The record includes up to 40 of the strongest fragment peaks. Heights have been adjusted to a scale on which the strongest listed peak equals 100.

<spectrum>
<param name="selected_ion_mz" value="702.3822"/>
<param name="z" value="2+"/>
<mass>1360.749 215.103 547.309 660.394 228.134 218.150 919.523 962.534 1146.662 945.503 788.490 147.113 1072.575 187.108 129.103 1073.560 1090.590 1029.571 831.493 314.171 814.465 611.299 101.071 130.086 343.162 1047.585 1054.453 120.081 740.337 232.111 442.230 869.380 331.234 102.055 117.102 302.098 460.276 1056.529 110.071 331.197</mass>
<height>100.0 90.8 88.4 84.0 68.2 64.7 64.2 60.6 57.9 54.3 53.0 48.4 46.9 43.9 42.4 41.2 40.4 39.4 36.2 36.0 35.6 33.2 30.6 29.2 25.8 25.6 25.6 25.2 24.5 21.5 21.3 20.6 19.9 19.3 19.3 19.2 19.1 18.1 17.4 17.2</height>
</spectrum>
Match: VDVQMK(+43.01)LSEIAK (0.90)
Chemical formula: C60H106N16O20S
Mass error: +0.6 ppm
Backbone bonds with an ion: 10 of 11
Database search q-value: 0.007
From protein: Vitellogenin (NEMVEDRAFT_v1g205229, A7S177)
Protein positions: 537-548
Neutral mass: 1402.750 Da
Stretches of unproven order: V1-D2
Fragment matches: b2 = 215.10 | y5 = 547.31 | y6 = 660.39 | internal-VQ = 228.13 | y2 = 218.15 | y8 = 962.53 | y8-NH3 = 945.50 | y1 = 147.11 | y9-H2O = 1072.58 | a2 = 187.11 | y1-H2O = 129.10 | y9-NH3 = 1073.56 | y9 = 1090.59 | y7 = 831.49 | b3 = 314.17 | y7-NH3 = 814.47 | imm. Q = 101.07 | y1-NH3 = 130.09 | internal-DVQ = 343.16 | b4 = 442.23 | y3 = 331.23 | imm. E = 102.06 | y4 = 460.28

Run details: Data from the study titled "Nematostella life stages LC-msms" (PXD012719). The sample was taken from Nematostella vectensis. The peptides come from proteins digested with trypsin. MS/MS acquired on Q Exactive. Multiply charged fragments may be listed at their singly charged m/z, since the data were charge-deconvoluted.